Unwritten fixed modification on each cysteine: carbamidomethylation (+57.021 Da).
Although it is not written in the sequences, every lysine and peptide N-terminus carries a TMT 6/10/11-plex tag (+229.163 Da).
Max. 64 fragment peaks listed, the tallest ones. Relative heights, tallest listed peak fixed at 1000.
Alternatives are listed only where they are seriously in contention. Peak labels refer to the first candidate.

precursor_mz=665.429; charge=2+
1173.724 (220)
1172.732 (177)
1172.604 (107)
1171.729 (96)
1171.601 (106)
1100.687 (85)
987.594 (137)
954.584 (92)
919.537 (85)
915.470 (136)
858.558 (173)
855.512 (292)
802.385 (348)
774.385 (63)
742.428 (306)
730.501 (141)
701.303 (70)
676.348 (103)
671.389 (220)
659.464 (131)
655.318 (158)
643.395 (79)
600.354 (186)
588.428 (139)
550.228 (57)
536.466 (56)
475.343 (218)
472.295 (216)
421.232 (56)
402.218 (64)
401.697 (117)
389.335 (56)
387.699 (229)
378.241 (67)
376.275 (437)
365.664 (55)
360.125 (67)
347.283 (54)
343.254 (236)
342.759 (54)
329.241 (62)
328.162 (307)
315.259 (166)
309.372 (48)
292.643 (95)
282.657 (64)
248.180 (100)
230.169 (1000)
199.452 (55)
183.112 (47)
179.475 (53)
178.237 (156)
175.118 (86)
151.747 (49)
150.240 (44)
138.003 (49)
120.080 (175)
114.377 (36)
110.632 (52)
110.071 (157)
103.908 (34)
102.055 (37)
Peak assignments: y1 +K at 376.275; y2 +V at 475.343; y3 +I at 588.428; y4 +A at 659.464; y5 +A at 730.501; y6 +Q at 858.558; y7 +E at 987.594; b1 +L at 343.254; b2 +E at 472.295; b3 +Q at 600.354; b4 +A at 671.389; b5 +A at 742.428; b6 +I at 855.512; b7 +V at 954.584; a1 at 315.259; a4 at 643.395; imm E at 102.055; tag ion at 230.169
Call: LEQAAIVK
Probability correct: 99%
PTMs: only the fixed ones
Theoretical neutral mass: 1328.8433 Da
Cleavages seen: 7 of 7

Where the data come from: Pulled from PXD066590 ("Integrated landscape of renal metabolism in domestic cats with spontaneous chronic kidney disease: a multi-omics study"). This sample is of Felis catus origin. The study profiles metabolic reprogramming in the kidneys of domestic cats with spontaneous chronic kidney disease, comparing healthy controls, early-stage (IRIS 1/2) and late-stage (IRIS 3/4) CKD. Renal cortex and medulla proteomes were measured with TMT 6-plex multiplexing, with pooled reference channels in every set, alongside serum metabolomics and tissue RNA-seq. Recorded for this sample: material: kidney cortex. The digestion used trypsin. Instrument | Orbitrap Fusion Lumos.